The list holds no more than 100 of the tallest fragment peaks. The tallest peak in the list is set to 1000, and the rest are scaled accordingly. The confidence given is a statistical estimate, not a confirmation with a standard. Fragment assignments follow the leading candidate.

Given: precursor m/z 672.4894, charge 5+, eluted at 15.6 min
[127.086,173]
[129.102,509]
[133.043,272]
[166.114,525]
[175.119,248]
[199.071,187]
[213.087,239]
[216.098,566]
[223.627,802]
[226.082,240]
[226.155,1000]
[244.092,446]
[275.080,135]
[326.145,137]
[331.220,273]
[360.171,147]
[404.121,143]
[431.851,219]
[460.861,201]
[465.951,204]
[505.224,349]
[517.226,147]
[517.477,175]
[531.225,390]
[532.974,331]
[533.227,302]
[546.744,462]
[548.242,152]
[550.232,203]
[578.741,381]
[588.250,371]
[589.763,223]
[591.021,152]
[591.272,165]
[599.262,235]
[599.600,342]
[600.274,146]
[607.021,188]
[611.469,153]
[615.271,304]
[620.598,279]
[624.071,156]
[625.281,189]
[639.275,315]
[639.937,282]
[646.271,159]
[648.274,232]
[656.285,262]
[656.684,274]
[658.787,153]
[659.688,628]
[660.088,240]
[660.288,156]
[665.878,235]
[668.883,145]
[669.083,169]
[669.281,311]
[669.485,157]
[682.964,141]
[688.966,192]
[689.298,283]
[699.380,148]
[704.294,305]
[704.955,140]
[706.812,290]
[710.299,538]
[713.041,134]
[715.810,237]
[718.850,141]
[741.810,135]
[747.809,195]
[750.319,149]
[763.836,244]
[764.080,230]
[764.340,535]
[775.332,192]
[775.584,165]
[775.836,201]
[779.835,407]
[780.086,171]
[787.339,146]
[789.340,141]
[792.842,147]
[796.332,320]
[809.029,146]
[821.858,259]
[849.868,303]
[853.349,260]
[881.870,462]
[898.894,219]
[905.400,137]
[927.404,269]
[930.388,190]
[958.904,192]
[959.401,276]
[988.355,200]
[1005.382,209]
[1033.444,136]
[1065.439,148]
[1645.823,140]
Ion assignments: 175.119 -> y1+, 331.220 -> y2+, 166.114 -> y2++, 223.627 -> y3++, 505.224 -> y9++, 578.741 -> y10++, 431.851 -> y11+++, 460.861 -> y12+++, 747.809 -> y14++, 796.332 -> y15++, 531.225 -> y15+++, 550.232 -> y16+++, 853.349 -> y17++, 881.870 -> y18++, 588.250 -> y18+++, 930.388 -> y19++, 620.598 -> y19+++, 958.904 -> y20++, 710.299 -> y22+++, 809.029 -> y25+++, 244.092 -> b2+, 404.121 -> b3+, 1005.382 -> b8+, 750.319 -> b13++, 660.288 -> b20+++, 1033.444 -> b21++, 689.298 -> b21+++, 546.744 -> y10-CH4SO++, 715.810 -> y14-CH4SO++, 764.340 -> y15-CH4SO++, 787.339 -> y15-H2O++, 849.868 -> y18-CH4SO++, 226.082 -> b2-H2O+, 988.355 -> b8-NH3+, 741.810 -> b13-NH3++, 216.098 -> a2+, 659.688 -> precursor-CH4SO^5, 668.883 -> precursor-H2O^5, 669.083 -> precursor-NH3^5, 213.087 -> internal PD, 226.155 -> internal PK, 275.080 -> internal C[Carbamidomethyl]N, 360.171 -> internal C[Carbamidomethyl]KA, 133.043 -> imm. C(cam), 669.281 -> precursor-NH3^5 13C, 669.485 -> precursor-NH3^5 13C2, 959.401 -> y20++ 13C
ID: NEC[Carbamidomethyl]NQC[Carbamidomethyl]KAPKPDGPGGGPGGSHM[Oxidation]GGNYGDDRR 99%
Mods: carbamidomethylation on C3, carbamidomethylation on C6 and oxidation on M23
Calculated monoisotopic mass: 3357.4058 Da
Mass error: +1.4 ppm
Bond coverage: 19 of 31
From protein: RNA-binding protein FUS (FUS, P35637)
Location: 442-473
Order not shown by the fragments: N1-E2, N4-K7, P9-K10, P11-D12, G24-D29

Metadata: The sample was obtained from Homo sapiens. Conditions of this sample: clinical group: histologically normal; time: fetal; material: testis; extract: basic reversed-phase peptide fractionation; method: basic reversed-phase fractionation, LTQ Orbitrap Elite; fraction: 06. Cleavage enzyme: trypsin. Fragmented by HCD.